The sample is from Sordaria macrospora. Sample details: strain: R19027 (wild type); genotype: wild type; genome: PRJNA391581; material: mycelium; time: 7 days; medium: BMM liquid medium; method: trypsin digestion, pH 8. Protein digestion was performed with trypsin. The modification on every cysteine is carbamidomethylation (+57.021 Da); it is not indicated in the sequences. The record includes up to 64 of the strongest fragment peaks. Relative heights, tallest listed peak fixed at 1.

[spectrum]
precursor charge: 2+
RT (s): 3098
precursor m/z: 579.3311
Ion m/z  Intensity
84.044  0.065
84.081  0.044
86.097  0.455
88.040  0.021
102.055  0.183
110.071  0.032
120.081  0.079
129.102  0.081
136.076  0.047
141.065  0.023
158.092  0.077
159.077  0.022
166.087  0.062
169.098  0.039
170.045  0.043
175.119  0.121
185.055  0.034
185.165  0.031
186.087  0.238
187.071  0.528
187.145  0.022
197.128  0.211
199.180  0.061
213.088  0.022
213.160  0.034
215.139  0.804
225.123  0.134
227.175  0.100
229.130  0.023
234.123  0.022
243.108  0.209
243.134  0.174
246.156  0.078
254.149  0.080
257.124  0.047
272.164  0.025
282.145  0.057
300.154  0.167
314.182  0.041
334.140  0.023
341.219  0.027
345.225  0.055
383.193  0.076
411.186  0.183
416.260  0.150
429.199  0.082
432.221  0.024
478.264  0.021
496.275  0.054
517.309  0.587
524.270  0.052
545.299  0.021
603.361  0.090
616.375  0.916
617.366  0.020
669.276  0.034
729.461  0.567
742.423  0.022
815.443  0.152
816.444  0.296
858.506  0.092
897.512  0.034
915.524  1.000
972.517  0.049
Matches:
- EIGEIVTAVAR: 0.99
Elemental formula: C50H88N14O17
Intensity explained: 73%
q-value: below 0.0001
Organism: Sordaria macrospora
Neutral mass: 1156.648 Da
Order not shown by the fragments: E1-I2
Matched peaks: 175.119 [y1], 246.156 [y2], 345.225 [y3], 416.260 [y4], 517.309 [y5], 616.375 [y6], 729.461 [y7], 858.506 [y8], 915.524 [y9], 243.134 [b2], 300.154 [b3], 429.199 [b4], 158.092 [y1-NH3], 229.130 [y2-NH3], 897.512 [y9-H2O], 225.123 [b2-H2O], 282.145 [b3-H2O], 411.186 [b4-H2O], 524.270 [b5-H2O], 102.055 [a1], 215.139 [a2], 272.164 [a3], 159.077 [internal-GE-CO], 185.165 [internal-IV-CO], 187.071 [internal-GE], 213.160 [internal-IV], 84.044 [immonium E-H2O], 86.097 [immonium L/I]